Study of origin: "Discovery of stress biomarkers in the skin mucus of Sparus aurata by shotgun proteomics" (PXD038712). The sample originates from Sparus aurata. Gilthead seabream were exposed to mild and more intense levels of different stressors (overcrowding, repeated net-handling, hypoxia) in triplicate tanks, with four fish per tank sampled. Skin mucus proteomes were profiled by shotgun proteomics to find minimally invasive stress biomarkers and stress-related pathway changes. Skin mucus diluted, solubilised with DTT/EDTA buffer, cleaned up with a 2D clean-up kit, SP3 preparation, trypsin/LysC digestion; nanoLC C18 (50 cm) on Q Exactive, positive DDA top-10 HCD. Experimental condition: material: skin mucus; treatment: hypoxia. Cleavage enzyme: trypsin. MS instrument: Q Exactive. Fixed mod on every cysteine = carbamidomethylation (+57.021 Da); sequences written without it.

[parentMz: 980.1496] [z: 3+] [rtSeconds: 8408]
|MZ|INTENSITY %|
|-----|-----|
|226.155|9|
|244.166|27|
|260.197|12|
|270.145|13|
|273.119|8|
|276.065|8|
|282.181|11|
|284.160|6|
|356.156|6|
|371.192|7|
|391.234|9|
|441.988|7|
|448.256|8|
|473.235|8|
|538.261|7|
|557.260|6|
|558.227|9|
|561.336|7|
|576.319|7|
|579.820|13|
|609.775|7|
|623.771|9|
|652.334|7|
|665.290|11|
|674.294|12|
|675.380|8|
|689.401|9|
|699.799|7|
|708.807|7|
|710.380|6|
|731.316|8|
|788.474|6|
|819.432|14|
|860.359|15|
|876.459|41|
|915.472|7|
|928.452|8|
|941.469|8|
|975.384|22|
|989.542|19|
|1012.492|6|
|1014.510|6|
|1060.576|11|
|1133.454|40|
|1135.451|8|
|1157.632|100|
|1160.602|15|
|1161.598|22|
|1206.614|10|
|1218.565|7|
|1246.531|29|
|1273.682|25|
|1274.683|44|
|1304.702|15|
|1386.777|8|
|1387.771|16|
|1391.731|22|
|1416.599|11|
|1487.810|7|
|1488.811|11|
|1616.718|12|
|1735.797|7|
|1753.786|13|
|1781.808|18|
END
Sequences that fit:
1. DCLDRAEDTGLTSISFPAIGSGNLGFPK	99%
Mods: only the fixed ones
Monoisotopic mass: 2937.4178 Da
Error: +3.1 ppm
Intensity explained: 58%
Protein match: Poly [ADP-ribose] polymerase (parp14rs1, A0A671W0L9)
Residues the ladder does not order: D1-C2, L3-A6, T9-G10, S13-I14, S21-G22, P27-K28
Identified fragments: y12 = 1157.632 | y9 = 876.459 | b10 = 1133.454 | b11 = 1246.531 | y2 = 244.166 | b8 = 975.384 | y14 = 1391.731 | y10 = 989.542 | b16 = 1781.808 | b7 = 860.359 | y13 = 1304.702 | y8 = 819.432 | b15-H2O = 1616.718 | b12²⁺ = 674.294 | b13-H2O = 1416.599 | internal PAI = 282.181 | b12-H2O²⁺ = 665.290 | y11 = 1060.576 | b10-H2O²⁺ = 558.227 | y2-H2O = 226.155 | b11²⁺ = 623.771 | y3 = 391.234 | y6 = 675.380 | y4 = 448.256 | b6 = 731.316 | b2 = 276.065 | y5 = 561.336 | b13-H2O²⁺ = 708.807